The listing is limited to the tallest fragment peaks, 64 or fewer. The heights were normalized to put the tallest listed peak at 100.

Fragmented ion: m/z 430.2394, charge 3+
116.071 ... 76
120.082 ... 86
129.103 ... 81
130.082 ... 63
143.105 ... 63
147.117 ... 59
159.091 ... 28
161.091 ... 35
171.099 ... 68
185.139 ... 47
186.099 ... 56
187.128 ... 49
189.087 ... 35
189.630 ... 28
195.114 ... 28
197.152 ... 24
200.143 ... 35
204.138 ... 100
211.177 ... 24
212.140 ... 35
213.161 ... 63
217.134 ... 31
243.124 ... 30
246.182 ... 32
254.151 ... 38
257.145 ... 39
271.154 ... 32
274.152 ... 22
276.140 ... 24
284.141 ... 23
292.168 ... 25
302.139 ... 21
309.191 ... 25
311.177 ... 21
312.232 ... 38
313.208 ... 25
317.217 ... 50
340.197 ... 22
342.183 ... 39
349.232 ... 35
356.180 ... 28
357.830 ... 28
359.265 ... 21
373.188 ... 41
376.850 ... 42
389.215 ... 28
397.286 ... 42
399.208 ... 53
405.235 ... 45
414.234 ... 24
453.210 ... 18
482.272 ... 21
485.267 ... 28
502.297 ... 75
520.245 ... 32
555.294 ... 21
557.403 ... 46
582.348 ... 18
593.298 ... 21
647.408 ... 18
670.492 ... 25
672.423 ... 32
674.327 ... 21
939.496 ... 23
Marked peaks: 204.138 y2+ +GK; 317.217 y3+ +I; 502.297 y5+ +AN; 276.140 b2+ +M[Oxidation]K; 373.188 b3+ +P; 674.327 b6+ +PFG; 129.103 y1-H2O+; 414.234 y4-NH3+; 485.267 y5-NH3+; 212.140 b2-CH4SO+; 309.191 b3-CH4SO+; 453.210 b4-NH3+; 120.082 imm. F
Best hit: M[Oxidation]KPPFGIANIGK
P(correct): 0.98
Formula: C59H97N15O15S; Calculated monoisotopic mass: 1287.7009 Da; Intensity explained: 25%; Bonds covered: 6 of 11

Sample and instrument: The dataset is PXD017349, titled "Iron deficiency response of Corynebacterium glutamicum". The sample analysed here came from Corynebacterium glutamicum ATCC 13032. The study examines how the soil bacterium Corynebacterium glutamicum adjusts its proteome to iron limitation during growth in glucose minimal medium. Wild-type cells were grown with regular (36 µM) or low (1 µM) iron in biological triplicates, with technical replicates, and harvested in late exponential phase. They were analysed by shotgun nanoLC-MS/MS and SWATH-MS quantification. Recorded for this sample: strain: ATCC 13032; genotype: wild type; material: cells; medium: glucose minimal medium; time: late exponential phase; treatment: regular iron; dose: 36 µM iron. Proteins were digested with trypsin. Instrument used: TripleTOF 6600.